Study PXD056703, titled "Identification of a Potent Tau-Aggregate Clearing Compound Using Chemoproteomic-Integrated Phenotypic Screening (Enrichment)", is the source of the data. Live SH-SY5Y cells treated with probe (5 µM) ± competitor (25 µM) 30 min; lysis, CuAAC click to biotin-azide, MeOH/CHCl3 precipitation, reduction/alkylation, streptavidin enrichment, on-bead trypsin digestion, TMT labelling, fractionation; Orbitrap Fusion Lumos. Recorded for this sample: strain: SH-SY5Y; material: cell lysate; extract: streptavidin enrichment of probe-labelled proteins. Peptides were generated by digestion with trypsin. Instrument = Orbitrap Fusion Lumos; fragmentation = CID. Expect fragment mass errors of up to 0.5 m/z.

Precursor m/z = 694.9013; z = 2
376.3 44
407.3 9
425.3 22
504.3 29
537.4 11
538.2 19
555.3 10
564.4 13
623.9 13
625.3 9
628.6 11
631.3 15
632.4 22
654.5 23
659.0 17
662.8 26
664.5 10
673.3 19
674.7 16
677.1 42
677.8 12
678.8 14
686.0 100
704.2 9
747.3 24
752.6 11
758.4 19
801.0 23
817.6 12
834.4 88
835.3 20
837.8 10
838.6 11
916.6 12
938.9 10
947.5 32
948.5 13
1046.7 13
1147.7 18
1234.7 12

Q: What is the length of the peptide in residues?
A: The peptide is 10 residues long.

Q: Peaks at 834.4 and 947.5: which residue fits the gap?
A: For a gap of 113.1, the match is leucine or isoleucine (L/I), with residue mass 113.1.

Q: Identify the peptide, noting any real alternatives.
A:
1. QLTVLSDQQK[TMT6plex], probability 99%

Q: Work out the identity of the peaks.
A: 376.3 y1 | 425.3 b4-NH3 | 504.3 y2 | 537.4 b5-H2O | 538.2 b5-NH3 | 555.3 b5 | 625.3 b6-NH3 | 632.4 y3 | 686.0 parent-H2O^2 | 747.3 y4 | 834.4 y5 | 835.3 y5 13C | 947.5 y6 | 948.5 y6 13C | 1046.7 y7 | 1147.7 y8